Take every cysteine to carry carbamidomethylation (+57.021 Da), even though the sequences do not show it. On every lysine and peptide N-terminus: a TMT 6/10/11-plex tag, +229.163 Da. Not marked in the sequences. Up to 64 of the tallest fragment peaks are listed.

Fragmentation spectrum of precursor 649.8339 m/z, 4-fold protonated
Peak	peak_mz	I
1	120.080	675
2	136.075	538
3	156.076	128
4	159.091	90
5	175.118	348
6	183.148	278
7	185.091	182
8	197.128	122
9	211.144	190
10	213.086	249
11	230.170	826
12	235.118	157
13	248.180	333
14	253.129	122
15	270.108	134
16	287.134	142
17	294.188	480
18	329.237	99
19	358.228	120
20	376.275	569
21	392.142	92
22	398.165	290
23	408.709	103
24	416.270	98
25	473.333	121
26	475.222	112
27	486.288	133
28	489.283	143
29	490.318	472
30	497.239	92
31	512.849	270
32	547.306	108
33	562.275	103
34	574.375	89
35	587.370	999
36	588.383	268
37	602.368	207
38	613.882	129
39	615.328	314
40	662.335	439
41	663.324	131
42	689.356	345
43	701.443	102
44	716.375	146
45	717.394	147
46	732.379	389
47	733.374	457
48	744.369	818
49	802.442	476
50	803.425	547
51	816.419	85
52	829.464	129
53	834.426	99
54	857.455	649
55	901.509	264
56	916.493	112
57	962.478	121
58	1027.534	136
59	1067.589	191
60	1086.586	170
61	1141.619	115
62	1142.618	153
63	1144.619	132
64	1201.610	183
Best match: QQEELPIYSSDFEDVPNK
Certainty: 99%
PTMs: only the fixed ones; Chemical formula: C110[13C]8H180N24[15N]2O39; Calculated mass: 2595.3110 Da; Precursor error: -1.7 ppm; Matched intensity: 43%; Backbone bonds with an ion: 9 of 17; Source protein: Histone-lysine N-methyltransferase SETD2 (SETD2, Q9BYW2); Neutral mass: 2595.306 Da
Labelled peaks: 120.080: imm F | 136.075: imm Y | 230.170: cleaved tag | 294.188: y3^2+ | 358.228: b1 | 376.275: y1 | 392.142: DFE internal | 486.288: b2 | 490.318: y2 | 587.370: y3 | 615.328: b3 | 716.375: a4 | 744.369: b4 | 829.464: a5 | 857.455: b5 | 1067.589: b7

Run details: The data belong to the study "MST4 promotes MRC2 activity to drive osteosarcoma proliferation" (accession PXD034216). Organism(s): Homo sapiens. The sample: strain: SaOS-2; material: osteosarcoma cells; tmt mix: MST4 overexpression and empty vector control, three replicates each. The protease used was trypsin. The instrument in this experiment was Orbitrap Fusion; ions were fragmented by HCD.